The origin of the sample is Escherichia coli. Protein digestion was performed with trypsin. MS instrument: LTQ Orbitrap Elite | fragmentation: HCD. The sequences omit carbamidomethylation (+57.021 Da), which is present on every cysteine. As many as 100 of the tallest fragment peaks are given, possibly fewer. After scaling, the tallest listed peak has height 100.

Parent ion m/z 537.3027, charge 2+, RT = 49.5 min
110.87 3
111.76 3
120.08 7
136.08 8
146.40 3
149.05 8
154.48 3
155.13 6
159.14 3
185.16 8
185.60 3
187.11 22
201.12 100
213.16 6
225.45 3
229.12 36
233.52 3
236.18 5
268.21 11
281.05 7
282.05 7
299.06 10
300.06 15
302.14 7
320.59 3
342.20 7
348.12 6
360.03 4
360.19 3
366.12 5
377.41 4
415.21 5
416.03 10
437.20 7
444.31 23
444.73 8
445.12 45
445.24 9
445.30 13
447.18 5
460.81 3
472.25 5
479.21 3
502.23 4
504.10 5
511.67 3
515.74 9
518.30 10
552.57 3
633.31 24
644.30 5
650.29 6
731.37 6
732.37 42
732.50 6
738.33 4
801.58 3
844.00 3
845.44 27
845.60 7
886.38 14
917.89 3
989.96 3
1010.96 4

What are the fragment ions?
136.08 -> imm(Y), 155.13 -> y1, 201.12 -> a2, 229.12 -> b2, 268.21 -> y2, 302.14 -> internal VDS, 342.20 -> b3, 348.12 -> internal DSY-H2O, 366.12 -> internal DSY, 415.21 -> internal IVDS, 479.21 -> internal DSYI, 518.30 -> y4, 633.31 -> y5

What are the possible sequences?
DLIVDSYIK[Label:13C(6)15N(2)] (prob. 0.99)

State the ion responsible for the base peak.
The peak at m/z 201.12 belongs to a2, i.e. the first 2 residues (DL), charge 1+, minus CO.

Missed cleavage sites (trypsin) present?
No missed sites.

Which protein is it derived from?
Modulator of FtsH protease HflC (hflC, P0ABC5), residues 86 to 94.